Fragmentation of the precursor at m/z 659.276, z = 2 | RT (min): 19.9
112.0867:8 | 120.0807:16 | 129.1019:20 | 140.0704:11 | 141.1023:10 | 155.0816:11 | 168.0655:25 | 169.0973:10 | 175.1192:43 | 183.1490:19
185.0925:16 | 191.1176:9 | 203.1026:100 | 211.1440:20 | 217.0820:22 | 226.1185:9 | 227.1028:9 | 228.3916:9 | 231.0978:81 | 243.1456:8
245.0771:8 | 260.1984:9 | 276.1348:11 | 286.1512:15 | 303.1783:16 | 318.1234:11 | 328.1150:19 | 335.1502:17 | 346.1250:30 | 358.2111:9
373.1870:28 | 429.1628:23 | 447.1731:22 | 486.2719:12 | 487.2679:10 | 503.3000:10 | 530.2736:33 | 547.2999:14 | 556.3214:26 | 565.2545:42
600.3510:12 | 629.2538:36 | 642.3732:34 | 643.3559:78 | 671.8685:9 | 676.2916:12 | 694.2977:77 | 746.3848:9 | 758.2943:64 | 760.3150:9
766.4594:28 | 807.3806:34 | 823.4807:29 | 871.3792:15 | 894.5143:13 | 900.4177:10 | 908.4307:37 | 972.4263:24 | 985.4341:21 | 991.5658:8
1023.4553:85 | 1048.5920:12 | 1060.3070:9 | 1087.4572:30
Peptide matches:
1. TEDTIEFM(+15.99)C(+57.02)R (confidence 99%)
Mods: oxidation on M8 and carbamidomethylation on C9
Elemental formula: C53H84N14O21S2
Monoisotopic mass: 1316.5377 Da
Matched intensity: 53%
Cleavages seen: 7 of 9
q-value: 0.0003
Ion assignments:
112.0867:8 (immonium R-NH3) | 120.0807:16 (immonium F) | 129.1019:20 (?) | 140.0704:11 (?) | 141.1023:10 (?) | 155.0816:11 (?) | 168.0655:25 (?) | 169.0973:10 (?) | 175.1192:43 (y1) | 183.1490:19 (?)
185.0925:16 (?) | 191.1176:9 (?) | 203.1026:100 (a2) | 211.1440:20 (?) | 217.0820:22 (?) | 226.1185:9 (?) | 227.1028:9 (?) | 228.3916:9 (?) | 231.0978:81 (b2) | 243.1456:8 (?)
245.0771:8 (?) | 260.1984:9 (?) | 276.1348:11 (?) | 286.1512:15 (?) | 303.1783:16 (?) | 318.1234:11 (?) | 328.1150:19 (b3-H2O) | 335.1502:17 (y2) | 346.1250:30 (b3) | 358.2111:9 (?)
373.1870:28 (?) | 429.1628:23 (b4-H2O) | 447.1731:22 (b4) | 486.2719:12 (?) | 487.2679:10 (?) | 503.3000:10 (?) | 530.2736:33 (?) | 547.2999:14 (?) | 556.3214:26 (?) | 565.2545:42 (y4-CH4SO)
600.3510:12 (?) | 629.2538:36 (y4) | 642.3732:34 (?) | 643.3559:78 (?) | 671.8685:9 (?) | 676.2916:12 (?) | 694.2977:77 (y5-CH4SO) | 746.3848:9 (?) | 758.2943:64 (y5) | 760.3150:9 (?)
766.4594:28 (?) | 807.3806:34 (y6-CH4SO) | 823.4807:29 (?) | 871.3792:15 (y6) | 894.5143:13 (?) | 900.4177:10 (?) | 908.4307:37 (y7-CH4SO) | 972.4263:24 (y7) | 985.4341:21 (?) | 991.5658:8 (?)
1023.4553:85 (y8-CH4SO) | 1048.5920:12 (?) | 1060.3070:9 (?) | 1087.4572:30 (y8)

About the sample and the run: The protease here was trypsin. For these measurements the instrument was Q Exactive.